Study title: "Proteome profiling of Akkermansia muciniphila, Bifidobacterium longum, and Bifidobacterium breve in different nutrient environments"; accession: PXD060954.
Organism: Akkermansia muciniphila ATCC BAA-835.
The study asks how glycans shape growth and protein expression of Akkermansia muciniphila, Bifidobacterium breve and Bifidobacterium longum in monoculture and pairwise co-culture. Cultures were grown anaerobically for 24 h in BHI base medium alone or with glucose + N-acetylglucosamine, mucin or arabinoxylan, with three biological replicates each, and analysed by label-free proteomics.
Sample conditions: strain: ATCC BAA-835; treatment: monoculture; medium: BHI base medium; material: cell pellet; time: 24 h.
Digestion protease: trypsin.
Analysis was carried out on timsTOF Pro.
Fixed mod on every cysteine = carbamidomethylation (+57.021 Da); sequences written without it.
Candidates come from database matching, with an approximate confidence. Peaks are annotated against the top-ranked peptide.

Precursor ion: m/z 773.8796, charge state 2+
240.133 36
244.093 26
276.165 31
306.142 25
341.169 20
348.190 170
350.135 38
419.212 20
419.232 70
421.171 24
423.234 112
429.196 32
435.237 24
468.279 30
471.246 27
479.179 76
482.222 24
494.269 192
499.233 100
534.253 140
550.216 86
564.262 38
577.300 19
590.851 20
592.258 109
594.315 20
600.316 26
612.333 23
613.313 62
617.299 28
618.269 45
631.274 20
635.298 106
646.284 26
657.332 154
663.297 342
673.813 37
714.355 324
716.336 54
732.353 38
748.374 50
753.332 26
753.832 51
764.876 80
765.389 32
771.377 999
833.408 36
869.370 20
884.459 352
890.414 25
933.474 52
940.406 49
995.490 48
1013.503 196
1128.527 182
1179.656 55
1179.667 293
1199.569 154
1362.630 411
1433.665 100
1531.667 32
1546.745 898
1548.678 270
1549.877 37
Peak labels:
m/z 276.165: y2
m/z 306.142: internal AYA
m/z 348.190: b3
m/z 350.135: internal YAD
m/z 419.232: b4
m/z 421.171: internal AYAD
m/z 423.234: y3
m/z 429.196: internal ADEL
m/z 479.179: internal YADE
m/z 494.269: y4
m/z 534.253: b5
m/z 635.298: a6
m/z 657.332: y5
m/z 663.297: b6
m/z 714.355: y6
m/z 764.876: precursor-H2O^2
m/z 771.377: y7
m/z 833.408: b8
m/z 884.459: y8
m/z 890.414: b9
m/z 995.490: y9-H2O
m/z 1013.503: y9
m/z 1128.527: y10
m/z 1199.569: y11
m/z 1362.630: y12
m/z 1433.665: y13
m/z 1546.745: precursor
Hits:
1. IAYADELGGYAFTR 0.99
PTMs: none | Formula: C71H103N17O22 | Intensity explained: 73% | Bond coverage: 12 of 13 | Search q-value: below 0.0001 | Taxon: Akkermansia muciniphila | Residues whose order the peaks leave open: T13-R14